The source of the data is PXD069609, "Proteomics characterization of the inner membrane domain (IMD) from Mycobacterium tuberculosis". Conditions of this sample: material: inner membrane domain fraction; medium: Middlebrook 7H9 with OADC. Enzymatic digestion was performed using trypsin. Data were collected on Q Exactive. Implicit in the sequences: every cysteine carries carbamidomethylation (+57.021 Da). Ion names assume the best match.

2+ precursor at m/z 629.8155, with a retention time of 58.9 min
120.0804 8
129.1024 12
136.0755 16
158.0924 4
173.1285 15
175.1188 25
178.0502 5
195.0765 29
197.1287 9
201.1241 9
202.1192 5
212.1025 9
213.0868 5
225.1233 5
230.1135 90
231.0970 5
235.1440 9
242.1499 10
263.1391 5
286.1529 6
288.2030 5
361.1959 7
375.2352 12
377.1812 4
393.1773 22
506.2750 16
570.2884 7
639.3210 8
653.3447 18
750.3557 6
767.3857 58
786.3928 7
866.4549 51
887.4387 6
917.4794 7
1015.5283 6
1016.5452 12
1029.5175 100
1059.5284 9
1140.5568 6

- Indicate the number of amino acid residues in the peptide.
  10 residues.

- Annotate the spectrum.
  175.1188 y1; 288.2030 y2; 375.2352 y3; 506.2750 y4; 653.3447 y5; 767.3857 y6; 866.4549 y7; 1029.5175 y8; 230.1135 b2; 393.1773 b3; 158.0924 y1-NH3; 750.3557 y6-NH3; 1140.5568 y9-NH3; 570.2884 y9-H2O++; 212.1025 b2-H2O; 213.0868 b2-NH3; 202.1192 a2; 173.1285 internal SI-CO; 201.1241 internal SI; 235.1440 internal YV-CO; 263.1391 internal YV; 377.1812 internal YVN; 120.0804 F immonium; 136.0755 Y immonium

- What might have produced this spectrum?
  TQYVNFMSIR
Confidence in the match: confident

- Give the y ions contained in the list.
  y1, y2, y3, y4, y5, y6, y7 and y8.

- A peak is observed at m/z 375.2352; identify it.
  The peak at m/z 375.2352 is assigned to y3, which represents the last 3 residues (SIR), charge 1+.